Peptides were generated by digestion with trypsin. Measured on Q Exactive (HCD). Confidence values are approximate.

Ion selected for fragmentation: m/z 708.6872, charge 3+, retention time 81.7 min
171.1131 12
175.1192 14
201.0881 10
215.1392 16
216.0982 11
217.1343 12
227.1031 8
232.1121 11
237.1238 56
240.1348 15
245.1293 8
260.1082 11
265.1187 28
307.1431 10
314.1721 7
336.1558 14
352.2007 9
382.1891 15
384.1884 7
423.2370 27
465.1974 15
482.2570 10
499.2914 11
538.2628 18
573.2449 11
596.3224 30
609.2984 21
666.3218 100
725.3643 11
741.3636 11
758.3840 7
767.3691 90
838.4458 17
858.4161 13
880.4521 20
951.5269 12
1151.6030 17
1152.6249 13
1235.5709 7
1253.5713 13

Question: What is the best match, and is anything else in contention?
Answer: GITNLC[+57.0215]VIGGDGSLTGADTFR
Chance of being right: 0.99

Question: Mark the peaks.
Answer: y1+ 175.1192, y3+ 423.2370, y4+ 538.2628, y5+ 609.2984, y6+ 666.3218, y7+ 767.3691, y7++ 384.1884, y8+ 880.4521, y13+ 1253.5713, b2+ 171.1131, b5+ 499.2914, b7+ 758.3840, y13-H2O+ 1235.5709, b5-NH3+ 482.2570, b7-NH3+ 741.3636, internal-IT 215.1392, internal-TN 216.0982, internal-C[+57.0215]V-CO 232.1121, internal-C[+57.0215]V 260.1082

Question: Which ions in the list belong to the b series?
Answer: b2, b5 and b7.